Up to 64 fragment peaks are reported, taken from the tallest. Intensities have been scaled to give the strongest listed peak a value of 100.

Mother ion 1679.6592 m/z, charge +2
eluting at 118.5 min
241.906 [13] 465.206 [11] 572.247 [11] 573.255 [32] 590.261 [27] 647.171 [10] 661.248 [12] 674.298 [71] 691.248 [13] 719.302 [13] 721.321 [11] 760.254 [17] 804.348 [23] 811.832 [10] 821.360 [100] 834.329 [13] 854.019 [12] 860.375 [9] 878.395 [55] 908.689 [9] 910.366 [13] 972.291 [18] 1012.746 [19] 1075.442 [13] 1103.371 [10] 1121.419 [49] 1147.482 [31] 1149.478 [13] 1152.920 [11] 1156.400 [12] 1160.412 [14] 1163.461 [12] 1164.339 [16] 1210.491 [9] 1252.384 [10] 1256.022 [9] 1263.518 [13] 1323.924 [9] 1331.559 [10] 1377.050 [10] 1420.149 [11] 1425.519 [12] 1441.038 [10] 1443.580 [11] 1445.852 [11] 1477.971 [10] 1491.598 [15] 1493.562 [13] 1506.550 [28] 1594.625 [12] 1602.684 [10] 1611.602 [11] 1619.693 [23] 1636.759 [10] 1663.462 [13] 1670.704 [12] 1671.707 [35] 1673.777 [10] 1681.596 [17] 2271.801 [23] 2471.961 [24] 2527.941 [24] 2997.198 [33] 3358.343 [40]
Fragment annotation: 590.261 = y5; 719.302 = y6 +E; 834.329 = y7 +D; 1121.419 = y10 +GDD; 1611.602 = y14; 573.255 = b5; 674.298 = b6 +T; 821.360 = b7 +F; 878.395 = b8 +G; 1147.482 = b11 +PGD; 1619.693 = b15; 2997.198 = b27; 572.247 = y5-18; 804.348 = b7-17; 860.375 = b8-18; 3358.343 = precursor
First choice: INETDTFGPGDDDEIQFDDIGDDDEDIDDI
Est. probability: 0.90
Modifications: none; Molecular formula: C139H200N32O65; Calculated mass: 3357.3328 Da; Precursor mass error: -8.6 ppm; Backbone bonds with an ion: 12 of 29; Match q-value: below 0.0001; Measured neutral mass: 3357.304 Da; Order not fixed by the main ion series: I1-D5, P9-D11, D12-I15, F17-I20, G21-D23, D26-I27, D28-I30

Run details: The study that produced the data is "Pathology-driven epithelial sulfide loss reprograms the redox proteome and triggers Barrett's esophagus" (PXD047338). The sample was obtained from Homo sapiens. Sample conditions: material: esophageal biopsy. Digested with trypsin. The instrument was timsTOF Pro 2.